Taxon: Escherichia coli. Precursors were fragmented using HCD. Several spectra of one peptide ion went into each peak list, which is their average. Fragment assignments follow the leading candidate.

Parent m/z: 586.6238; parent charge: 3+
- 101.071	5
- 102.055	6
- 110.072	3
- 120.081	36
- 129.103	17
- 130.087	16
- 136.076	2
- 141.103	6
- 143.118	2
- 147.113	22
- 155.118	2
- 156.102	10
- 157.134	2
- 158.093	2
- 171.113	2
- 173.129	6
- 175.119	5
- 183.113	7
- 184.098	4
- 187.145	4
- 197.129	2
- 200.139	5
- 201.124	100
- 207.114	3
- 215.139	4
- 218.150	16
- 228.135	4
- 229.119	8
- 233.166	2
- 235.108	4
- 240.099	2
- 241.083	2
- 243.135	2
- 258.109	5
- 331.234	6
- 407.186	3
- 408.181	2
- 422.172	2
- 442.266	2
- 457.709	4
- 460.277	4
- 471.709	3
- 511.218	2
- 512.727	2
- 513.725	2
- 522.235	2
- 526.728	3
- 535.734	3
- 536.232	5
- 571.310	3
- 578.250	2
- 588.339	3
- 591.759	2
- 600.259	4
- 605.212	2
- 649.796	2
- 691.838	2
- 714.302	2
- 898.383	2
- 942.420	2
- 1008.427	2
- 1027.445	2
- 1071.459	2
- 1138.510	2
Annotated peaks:
mz,ion
201.124,a2
120.081,Imm-F
147.113,y1
129.103,y1-H2O
218.150,y2
130.087,y1-NH3
229.119,b2
102.055,Imm-E
331.234,y3
101.071,Imm-Q
258.109,internal QE
200.139,y2-H2O
460.277,y4
235.108,internal FS
187.145,internal LT-CO
228.135,internal VQ
215.139,internal LT
207.114,internal FS-CO
571.310,y5-NH3
588.339,y5
1071.459,b9
442.266,y4-H2O
243.135,internal EL
197.129,internal LT-H2O
691.838,y12 2+
942.420,b8
240.099,internal QE-H2O
Ranking:
1) DIFSLTNEEVQELAK + a sodium ion in place of a proton (+21.982 Da) (site open)	99%
Protein: Phosphoenolpyruvate synthase (ppsA, P23538); Protein positions: 290-304